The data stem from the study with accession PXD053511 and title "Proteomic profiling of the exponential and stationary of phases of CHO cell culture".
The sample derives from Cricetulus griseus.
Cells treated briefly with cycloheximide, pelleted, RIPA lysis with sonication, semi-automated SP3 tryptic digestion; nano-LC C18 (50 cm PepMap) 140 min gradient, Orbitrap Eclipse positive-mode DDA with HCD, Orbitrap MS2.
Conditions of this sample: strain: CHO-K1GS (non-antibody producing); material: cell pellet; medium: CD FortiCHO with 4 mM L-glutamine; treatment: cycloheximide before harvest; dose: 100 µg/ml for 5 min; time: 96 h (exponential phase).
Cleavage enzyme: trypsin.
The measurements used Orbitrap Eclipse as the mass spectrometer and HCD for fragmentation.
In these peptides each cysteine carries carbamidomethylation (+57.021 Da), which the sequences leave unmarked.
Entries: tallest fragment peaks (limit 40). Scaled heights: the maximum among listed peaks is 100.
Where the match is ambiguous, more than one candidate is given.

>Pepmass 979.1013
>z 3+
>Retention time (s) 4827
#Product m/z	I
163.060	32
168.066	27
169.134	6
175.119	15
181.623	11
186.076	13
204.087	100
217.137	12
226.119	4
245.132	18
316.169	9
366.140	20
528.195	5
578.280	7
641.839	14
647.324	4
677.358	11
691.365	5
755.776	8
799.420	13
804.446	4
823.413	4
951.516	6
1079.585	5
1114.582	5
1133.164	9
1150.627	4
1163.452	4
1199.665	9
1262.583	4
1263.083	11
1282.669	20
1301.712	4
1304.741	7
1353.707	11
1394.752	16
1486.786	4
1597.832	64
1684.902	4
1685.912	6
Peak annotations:
m/z 1079.585: y10+
m/z 1150.627: y11+
m/z 245.132: b2+
m/z 316.169: b3+
m/z 647.324: b6+
m/z 217.137: a2+
m/z 168.066: HexNAc-2H2O oxonium
m/z 186.076: HexNAc-H2O oxonium
m/z 204.087: HexNAc oxonium
m/z 366.140: HexHexNAc oxonium
m/z 528.195: Hex2HexNAc oxonium
m/z 799.420: Y1++
m/z 1394.752: Y0+
m/z 1597.832: Y1+
Assignment: LMAPAYFILGGN(+1540.53)K
Confidence: 90%
Alternative assignments: none
Elemental formula: C124H199N17O61S; Calculated monoisotopic mass: 2934.2713 Da; Share of listed intensity explained: 58%; Bond coverage: 3 of 12; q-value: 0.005; Taxon: Cricetulus griseus; Neutral mass: 2934.282 Da